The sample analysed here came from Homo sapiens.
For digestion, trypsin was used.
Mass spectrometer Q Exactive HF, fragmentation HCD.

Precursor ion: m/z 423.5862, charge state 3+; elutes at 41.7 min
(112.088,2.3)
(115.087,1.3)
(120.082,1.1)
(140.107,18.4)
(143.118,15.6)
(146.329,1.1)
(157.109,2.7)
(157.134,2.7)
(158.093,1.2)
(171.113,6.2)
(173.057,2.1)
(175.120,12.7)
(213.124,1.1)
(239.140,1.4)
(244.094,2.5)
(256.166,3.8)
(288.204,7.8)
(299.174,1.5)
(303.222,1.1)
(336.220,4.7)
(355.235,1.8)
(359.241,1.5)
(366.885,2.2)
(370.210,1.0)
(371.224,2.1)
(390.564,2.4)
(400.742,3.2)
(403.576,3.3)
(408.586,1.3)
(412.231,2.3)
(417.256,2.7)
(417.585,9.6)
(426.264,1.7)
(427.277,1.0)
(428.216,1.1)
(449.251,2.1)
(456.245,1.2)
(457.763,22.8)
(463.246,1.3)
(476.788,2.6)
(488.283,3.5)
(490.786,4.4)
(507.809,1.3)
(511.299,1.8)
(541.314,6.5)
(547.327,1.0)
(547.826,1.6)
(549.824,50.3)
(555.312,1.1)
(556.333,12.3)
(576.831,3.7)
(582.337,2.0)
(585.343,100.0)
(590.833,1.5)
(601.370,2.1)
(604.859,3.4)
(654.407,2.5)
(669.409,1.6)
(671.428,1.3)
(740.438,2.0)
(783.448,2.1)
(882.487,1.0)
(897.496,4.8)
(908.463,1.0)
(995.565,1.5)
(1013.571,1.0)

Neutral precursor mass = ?
1267.737 Da, from (m/z − 1.00728) × 3.

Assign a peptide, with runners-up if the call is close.
VAK(prop)NELNRLR - 90%

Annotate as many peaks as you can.
112.088 imm(R-NH3); 143.118 a2; 157.109 y1-H2O; 158.093 y1-NH3; 171.113 b2; 175.120 y1; 244.094 int. NE; 256.166 int. AK(prop); 288.204 y2; 299.174 int. K(prop)N; 336.220 y5^2+; 355.235 b3; 366.885 y8^3+; 370.210 int. AK(prop)N; 390.564 y9^3+; 400.742 y6^2+; 417.585 p-H2O^3+; 427.277 y3-NH3; 428.216 int. K(prop)NE; 449.251 y7-NH3^2+; 457.763 y7^2+; 547.826 b9^2+; 549.824 y8^2+; 576.831 y9-NH3^2+; 585.343 y9^2+; 654.407 y5-NH3; 671.428 y5; 783.448 y6-NH3; 897.496 y7-NH3